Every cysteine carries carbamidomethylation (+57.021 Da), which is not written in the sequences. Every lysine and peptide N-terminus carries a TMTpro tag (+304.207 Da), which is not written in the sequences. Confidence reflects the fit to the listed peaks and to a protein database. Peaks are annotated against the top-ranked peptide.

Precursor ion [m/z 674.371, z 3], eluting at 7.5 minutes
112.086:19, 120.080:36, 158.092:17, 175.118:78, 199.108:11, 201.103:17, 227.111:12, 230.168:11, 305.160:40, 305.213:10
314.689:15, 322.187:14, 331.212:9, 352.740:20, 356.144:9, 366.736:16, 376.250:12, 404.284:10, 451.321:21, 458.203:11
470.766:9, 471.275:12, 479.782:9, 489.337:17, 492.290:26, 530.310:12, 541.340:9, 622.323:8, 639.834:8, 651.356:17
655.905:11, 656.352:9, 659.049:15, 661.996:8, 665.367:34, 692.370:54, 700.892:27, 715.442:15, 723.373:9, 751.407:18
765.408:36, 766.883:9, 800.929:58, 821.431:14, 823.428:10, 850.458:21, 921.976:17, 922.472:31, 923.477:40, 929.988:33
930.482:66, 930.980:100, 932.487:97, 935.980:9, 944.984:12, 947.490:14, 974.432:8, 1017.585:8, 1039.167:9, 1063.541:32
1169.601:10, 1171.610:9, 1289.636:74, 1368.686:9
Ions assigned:
175.118: y1 +R
322.187: y2 +F
492.290: y4 +AV
692.370: y6 +AE
1063.541: y9 +ELE
1289.636: y11 +PE
723.373: y12 2+ +R
766.883: y13 2+ +S
823.428: y14 2+ +L
376.250: b1 +A
489.337: b2 +L
366.736: b4 2+ +SR
479.782: b6 2+ +PE
665.367: b9 2+ +ELE
700.892: b10 2+ +A
765.408: b11 2+ +E
800.929: b12 2+ +A
850.458: b13 2+ +V
158.092: y1-NH3
305.160: y2-NH3
715.442: b4-NH3
471.275: b6-NH3 2+
356.144: internal PEE
112.086: imm. R-NH3
120.080: imm. F
305.213: intact tag
Peptide: ALSRPEELEAEAVFR 99%
Modified residues: only the fixed ones
Chemical formula: C83[13C]7H146N22[15N]2O28
Monoisotopic mass: 2020.0914 Da
Explained intensity: 48%
Backbone bonds with an ion: 11 of 14
From protein: Dihydropyrimidinase-related protein 1 (CRMP1, Q14194)
Taxon: Homo sapiens
Measured neutral mass: 2020.091 Da

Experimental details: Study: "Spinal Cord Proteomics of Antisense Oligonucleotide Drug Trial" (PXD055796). The sample comes from Homo sapiens. The sample: run type: fraction series; material: spinal cord tissue; extract: high-pH reversed-phase peptide fraction; fraction: 60. The peptides result from digestion with trypsin. Precursors were fragmented using HCD; instrument: Orbitrap Astral.